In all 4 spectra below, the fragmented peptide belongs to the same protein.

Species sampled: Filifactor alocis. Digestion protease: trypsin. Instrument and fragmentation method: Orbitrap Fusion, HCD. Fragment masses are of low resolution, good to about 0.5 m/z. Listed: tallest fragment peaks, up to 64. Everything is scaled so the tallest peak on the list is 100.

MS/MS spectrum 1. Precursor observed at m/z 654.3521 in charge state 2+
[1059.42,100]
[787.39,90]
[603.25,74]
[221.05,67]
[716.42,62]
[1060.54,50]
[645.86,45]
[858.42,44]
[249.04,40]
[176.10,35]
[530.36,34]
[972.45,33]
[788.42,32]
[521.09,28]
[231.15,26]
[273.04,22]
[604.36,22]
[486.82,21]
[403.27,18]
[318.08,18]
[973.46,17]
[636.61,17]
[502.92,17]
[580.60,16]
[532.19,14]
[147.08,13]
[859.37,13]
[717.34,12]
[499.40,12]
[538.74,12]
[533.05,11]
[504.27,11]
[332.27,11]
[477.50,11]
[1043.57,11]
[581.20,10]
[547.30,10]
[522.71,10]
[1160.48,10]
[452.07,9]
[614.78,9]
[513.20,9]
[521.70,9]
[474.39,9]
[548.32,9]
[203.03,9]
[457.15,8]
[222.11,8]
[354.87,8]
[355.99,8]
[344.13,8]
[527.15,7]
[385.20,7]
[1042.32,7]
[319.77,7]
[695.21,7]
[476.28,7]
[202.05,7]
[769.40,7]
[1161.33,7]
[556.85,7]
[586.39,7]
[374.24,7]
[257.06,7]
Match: FTSNAAIAEAGKK (firm, 99%)
Fragment annotation: {"147.08": "y1", "221.05": "a2", "231.15": "b2-H2O", "249.04": "b2", "257.06": "y2-H2O", "318.08": "b3-H2O", "332.27": "y3", "403.27": "y4", "486.82": "y10²⁺", "504.27": "b5-NH3", "521.09": "b5", "530.36": "y11²⁺", "532.19": "y5", "581.20": "b12²⁺ or y12²⁺", "586.39": "y6-NH3", "603.25": "y6", "604.36": "y6 M+1", "716.42": "y7", "717.34": "y7 M+1", "769.40": "y8-H2O", "787.39": "y8", "788.42": "y8 M+1", "858.42": "y9", "859.37": "y9 M+1", "972.45": "y10", "973.46": "y10 M+1", "1059.42": "y11", "1060.54": "y11 M+1", "1160.48": "y12", "1161.33": "y12 M+1"}

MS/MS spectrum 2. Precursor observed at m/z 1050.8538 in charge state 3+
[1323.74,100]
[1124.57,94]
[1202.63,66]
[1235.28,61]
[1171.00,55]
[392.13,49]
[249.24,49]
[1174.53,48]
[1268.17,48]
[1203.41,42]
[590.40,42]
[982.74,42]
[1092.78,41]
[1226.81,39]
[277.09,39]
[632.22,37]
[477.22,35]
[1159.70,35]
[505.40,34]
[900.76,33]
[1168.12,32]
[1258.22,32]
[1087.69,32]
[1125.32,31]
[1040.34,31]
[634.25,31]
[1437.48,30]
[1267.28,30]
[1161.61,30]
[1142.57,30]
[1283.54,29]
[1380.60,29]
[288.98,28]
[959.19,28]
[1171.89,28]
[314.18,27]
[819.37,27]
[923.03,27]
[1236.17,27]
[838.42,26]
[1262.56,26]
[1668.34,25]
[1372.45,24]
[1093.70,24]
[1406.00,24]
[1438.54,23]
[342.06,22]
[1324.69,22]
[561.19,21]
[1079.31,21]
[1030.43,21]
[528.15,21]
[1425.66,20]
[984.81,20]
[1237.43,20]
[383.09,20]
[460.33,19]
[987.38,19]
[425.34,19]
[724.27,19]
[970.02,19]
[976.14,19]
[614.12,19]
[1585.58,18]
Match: YIDLLEGVAVNALGHC(+57.02)YPSVM(+15.99)EATIEAAK (firm, 99%)
Fragment annotation: {"249.24": "a2", "277.09": "b2", "288.98": "y3", "392.13": "b3", "505.40": "b4", "632.22": "y6", "959.19": "y27³⁺", "982.74": "y18²⁺", "1030.43": "y19-H2O²⁺", "1124.57": "y21²⁺", "1174.53": "y22²⁺", "1202.63": "y23²⁺", "1262.56": "y12", "1267.28": "y24²⁺", "1323.74": "y25²⁺", "1380.60": "y26²⁺", "1425.66": "y13", "1437.48": "y27²⁺", "1585.58": "y14"}

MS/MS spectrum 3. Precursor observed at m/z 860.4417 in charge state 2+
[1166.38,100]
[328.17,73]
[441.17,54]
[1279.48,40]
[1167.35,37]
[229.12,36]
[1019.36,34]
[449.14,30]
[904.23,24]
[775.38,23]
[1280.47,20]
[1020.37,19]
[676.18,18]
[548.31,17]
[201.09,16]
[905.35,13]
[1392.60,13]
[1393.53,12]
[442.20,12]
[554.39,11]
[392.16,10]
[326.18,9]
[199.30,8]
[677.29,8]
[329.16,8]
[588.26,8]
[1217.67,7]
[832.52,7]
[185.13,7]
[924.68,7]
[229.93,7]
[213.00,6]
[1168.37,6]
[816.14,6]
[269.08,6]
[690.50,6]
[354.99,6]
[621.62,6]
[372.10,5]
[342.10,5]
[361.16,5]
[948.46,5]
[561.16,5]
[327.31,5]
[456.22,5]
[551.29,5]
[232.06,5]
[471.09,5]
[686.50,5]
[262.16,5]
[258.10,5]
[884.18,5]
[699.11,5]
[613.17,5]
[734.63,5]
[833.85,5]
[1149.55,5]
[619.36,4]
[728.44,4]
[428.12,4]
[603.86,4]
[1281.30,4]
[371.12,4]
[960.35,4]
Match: DIVLIFDEVQVGC(+57.02)GR (firm, 99%)
Fragment annotation: {"201.09": "a2", "229.12": "b2", "232.06": "y2", "328.17": "b3", "392.16": "y3", "441.17": "b4", "442.20": "b4 M+1", "449.14": "y4", "548.31": "y5", "554.39": "b5", "676.18": "y6", "677.29": "y6 M+1", "775.38": "y7", "904.23": "y8", "905.35": "y8 M+1", "1019.36": "y9", "1020.37": "y9 M+1", "1149.55": "y10-NH3", "1166.38": "y10", "1167.35": "y10 M+1", "1279.48": "y11", "1280.47": "y11 M+1", "1392.60": "y12", "1393.53": "y12 M+1"}

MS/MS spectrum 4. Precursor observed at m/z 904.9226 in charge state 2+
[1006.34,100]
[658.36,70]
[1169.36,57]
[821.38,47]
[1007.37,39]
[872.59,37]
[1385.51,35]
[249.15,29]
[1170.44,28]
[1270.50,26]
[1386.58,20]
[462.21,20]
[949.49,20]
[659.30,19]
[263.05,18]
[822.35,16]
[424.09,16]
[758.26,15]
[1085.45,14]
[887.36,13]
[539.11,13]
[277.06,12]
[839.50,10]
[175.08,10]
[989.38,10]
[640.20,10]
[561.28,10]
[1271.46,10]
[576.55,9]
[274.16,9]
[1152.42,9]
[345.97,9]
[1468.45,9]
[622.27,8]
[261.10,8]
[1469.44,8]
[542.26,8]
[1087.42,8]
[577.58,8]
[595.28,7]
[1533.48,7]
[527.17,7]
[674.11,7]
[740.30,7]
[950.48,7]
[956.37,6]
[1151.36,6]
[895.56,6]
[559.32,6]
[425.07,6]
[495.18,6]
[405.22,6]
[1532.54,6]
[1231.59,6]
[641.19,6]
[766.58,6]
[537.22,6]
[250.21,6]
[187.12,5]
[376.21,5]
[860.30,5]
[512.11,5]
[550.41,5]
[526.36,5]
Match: YLM(+15.99)DTYGQYPVGMVR (firm, 99%)
Fragment annotation: {"175.08": "y1", "249.15": "a2", "274.16": "y2", "277.06": "b2", "405.22": "y3", "424.09": "b3", "425.07": "b3 M+1", "462.21": "y4", "539.11": "b4", "561.28": "y5", "622.27": "b5-H2O", "640.20": "b5", "658.36": "y6", "659.30": "y6 M+1", "821.38": "y7", "822.35": "y7 M+1", "860.30": "b7", "949.49": "y8", "950.48": "y8 M+1", "989.38": "y9-NH3", "1006.34": "y9", "1007.37": "y9 M+1", "1151.36": "b9", "1152.42": "y10-NH3", "1169.36": "y10", "1170.44": "y10 M+1", "1270.50": "y11", "1271.46": "y11 M+1", "1385.51": "y12", "1386.58": "y12 M+1", "1532.54": "y13"}

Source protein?
Acetylornithine aminotransferase (argD, D6GTY0).

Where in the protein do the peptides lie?
FTSNAAIAEAGKK (5-17), YLMDTYGQYPVGMVR (18-32), YIDLLEGVAVNALGHCYPSVMEATIEAAK (46-74), DIVLIFDEVQVGCGR (222-236).

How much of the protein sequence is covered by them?
Residue count: 72 covered of 404 total (18%).